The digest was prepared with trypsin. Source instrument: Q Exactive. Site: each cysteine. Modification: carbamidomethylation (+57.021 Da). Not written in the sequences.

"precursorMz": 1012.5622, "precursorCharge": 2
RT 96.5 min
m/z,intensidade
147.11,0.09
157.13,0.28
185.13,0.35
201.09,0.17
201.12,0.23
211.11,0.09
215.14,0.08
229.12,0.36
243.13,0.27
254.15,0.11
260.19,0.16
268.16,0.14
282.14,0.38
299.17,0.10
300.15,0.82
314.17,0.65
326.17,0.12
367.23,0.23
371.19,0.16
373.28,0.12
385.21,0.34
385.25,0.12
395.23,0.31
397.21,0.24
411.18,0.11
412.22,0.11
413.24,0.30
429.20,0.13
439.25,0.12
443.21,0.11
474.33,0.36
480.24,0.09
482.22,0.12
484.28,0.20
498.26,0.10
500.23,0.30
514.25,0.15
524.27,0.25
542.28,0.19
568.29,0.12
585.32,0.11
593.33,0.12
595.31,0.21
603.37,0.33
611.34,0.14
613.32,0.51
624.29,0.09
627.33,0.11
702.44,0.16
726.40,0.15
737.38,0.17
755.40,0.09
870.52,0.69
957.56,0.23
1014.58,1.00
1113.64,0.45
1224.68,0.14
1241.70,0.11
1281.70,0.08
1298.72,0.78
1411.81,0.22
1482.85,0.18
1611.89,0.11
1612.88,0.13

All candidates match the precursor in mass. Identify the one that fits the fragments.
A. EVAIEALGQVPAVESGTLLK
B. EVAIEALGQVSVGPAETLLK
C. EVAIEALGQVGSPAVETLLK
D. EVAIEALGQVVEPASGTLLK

Candidate C, EVAIEALGQVGSPAVETLLK. Matches among the b and y ions: 17 for A, 18 for B, 21 for C and 17 for D.

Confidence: 99%
Peak identities: 147.11: y1, 260.19: y2, 373.28: y3, 474.33: y4, 603.37: y5, 702.44: y6, 870.52: y8, 957.56: y9, 1014.58: y10, 1113.64: y11, 1241.70: y12, 1298.72: y13, 1411.81: y14, 1482.85: y15, 1611.89: y16, 229.12: b2, 300.15: b3, 413.24: b4, 542.28: b5, 613.32: b6, 726.40: b7, 1224.68: y12-NH3, 1281.70: y13-NH3, 211.11: b2-H2O, 282.14: b3-H2O, 395.23: b4-H2O, 524.27: b5-H2O, 595.31: b6-H2O, 201.12: a2, 385.25: a4, 585.32: a6, 157.13: int AI-CO, 185.13: int AI, 201.09: int EA, 215.14: int TL, 243.13: int IE, 268.16: int PAV, 299.17: int LGQ, 314.17: int AIE, 371.19: int EALG, 385.21: int AIEA, 397.21: int PAVE, 498.26: int PAVET, 611.34: int PAVETL, 1612.88: y16 iso1